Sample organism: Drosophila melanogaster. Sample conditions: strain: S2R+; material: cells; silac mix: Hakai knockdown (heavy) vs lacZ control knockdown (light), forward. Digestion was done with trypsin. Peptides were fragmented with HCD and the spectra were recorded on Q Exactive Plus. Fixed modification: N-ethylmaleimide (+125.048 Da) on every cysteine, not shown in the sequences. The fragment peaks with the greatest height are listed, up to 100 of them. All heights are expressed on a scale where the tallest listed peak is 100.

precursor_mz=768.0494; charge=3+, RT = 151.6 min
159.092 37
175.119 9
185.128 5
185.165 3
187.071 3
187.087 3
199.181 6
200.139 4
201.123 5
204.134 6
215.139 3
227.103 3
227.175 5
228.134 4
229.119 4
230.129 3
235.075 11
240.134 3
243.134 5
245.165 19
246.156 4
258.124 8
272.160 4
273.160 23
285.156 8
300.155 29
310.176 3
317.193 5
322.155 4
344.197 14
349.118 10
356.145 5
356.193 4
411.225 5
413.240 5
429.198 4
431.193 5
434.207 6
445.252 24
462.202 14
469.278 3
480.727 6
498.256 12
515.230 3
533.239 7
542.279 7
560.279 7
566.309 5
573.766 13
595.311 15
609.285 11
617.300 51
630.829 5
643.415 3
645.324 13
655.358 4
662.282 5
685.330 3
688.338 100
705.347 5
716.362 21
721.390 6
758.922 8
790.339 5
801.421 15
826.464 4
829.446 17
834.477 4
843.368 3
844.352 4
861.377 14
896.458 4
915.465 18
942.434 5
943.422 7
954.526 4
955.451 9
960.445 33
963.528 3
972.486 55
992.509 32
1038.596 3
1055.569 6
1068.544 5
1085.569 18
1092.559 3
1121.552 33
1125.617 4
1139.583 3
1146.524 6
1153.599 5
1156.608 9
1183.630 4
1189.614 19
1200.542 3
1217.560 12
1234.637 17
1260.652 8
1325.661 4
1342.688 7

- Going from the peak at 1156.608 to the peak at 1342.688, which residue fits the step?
  Between the peaks lies a gap of 186.080, matching tryptophan (W), for which the residue mass is 186.079.

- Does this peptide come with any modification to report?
  Yes. To be listed: oxidation on M2.

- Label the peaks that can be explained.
  imm W = 159.09; y1 = 175.12; int LA = 185.13; int NL-CO = 200.14; int NL = 228.13; int WA-CO = 230.13; b2 = 235.08; y2 = 246.16; int WA = 258.12; int LGN = 285.16; y3 = 317.19; b3 = 349.12; int ALGN = 356.19; a4 = 434.21; y5 = 445.25; b4 = 462.20; b5-H2O = 515.23; b5 = 533.24; y6 = 560.28; y7 = 617.30; b6 = 662.28; y8 = 688.34; b7 = 790.34; y9 = 801.42; b8-H2O = 843.37; b8-NH3 = 844.35; b8 = 861.38; y10 = 915.47; b9-H2O = 942.43; b9-NH3 = 943.42; y11-NH3 = 955.45; b9 = 960.45; y11 = 972.49; y12-NH3 = 1068.54; y12 = 1085.57; y13-NH3 = 1139.58; b10 = 1146.52; y13 = 1156.61; b11-NH3 = 1200.54; b11 = 1217.56; y14-NH3 = 1325.66; y14 = 1342.69

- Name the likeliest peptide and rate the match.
  1. SM(ox)NLAEQAVWALGNIAGDGAAAR, probability 99%
Probable second peptide in the scan: ADILEYLAFSTYK, charge 2, m/z 767.40; its peaks: b2 = 187.07; b3 = 300.16; y2 = 310.18; y3 = 411.23; b4 = 413.24; y4 = 498.26; b5 = 542.28; y5 = 645.32; b6 = 705.35; y6 = 716.36; y7 = 829.45; y8 = 992.51; y9 = 1121.55; y10 = 1234.64